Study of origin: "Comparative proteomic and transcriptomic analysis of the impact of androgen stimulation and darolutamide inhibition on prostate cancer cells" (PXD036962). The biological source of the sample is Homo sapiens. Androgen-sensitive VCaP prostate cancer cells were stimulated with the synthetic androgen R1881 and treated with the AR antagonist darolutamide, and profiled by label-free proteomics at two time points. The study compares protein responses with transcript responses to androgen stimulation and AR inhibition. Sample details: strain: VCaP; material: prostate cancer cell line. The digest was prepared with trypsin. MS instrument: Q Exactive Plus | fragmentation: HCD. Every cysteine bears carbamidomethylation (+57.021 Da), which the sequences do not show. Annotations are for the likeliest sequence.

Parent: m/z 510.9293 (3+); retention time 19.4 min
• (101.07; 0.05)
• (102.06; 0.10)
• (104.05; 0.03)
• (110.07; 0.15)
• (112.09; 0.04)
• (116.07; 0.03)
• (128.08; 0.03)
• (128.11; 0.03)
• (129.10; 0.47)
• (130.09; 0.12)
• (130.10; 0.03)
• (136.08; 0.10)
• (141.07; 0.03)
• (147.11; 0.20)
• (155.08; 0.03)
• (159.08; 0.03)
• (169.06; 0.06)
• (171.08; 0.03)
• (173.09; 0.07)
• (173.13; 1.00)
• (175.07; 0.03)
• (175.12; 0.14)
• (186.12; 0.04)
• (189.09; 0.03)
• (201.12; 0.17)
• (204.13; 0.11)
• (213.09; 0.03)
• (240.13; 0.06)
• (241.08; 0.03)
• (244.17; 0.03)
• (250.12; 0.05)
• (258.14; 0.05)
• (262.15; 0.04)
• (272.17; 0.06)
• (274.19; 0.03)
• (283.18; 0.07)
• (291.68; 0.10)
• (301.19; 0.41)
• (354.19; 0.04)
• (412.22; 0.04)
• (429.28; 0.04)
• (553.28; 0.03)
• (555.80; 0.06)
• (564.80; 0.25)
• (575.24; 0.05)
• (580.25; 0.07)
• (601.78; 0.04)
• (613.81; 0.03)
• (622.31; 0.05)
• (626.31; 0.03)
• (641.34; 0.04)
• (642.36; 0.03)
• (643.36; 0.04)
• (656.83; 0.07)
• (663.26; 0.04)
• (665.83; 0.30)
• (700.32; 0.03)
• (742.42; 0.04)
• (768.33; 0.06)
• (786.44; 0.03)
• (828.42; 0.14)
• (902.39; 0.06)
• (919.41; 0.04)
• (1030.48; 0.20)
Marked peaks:
147.11,y1 +K
204.13,y2 +G
301.19,y3 +P
429.28,y4 +K
564.80,y10^2+
622.31,y11^2+ +D
665.83,y12^2+ +S
201.12,b2 +SL
129.10,y1-H2O
130.09,y1-NH3
186.12,y2-H2O
283.18,y3-H2O
555.80,y10-H2O^2+
613.81,y11-NH3^2+
656.83,y12-H2O^2+
173.13,a2
155.08,internal PG
240.13,internal EK-H2O
258.14,internal EK
102.06,Imm-E
112.09,Imm-R-NH3
Call: SLSDSREPTEKPGK
Certainty: 99%
Close rivals: none in contention
Chemical formula: C63H107N19O25 | Precursor error: -1.6 ppm | Intensity explained: 62% | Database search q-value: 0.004 | Taxon: Homo sapiens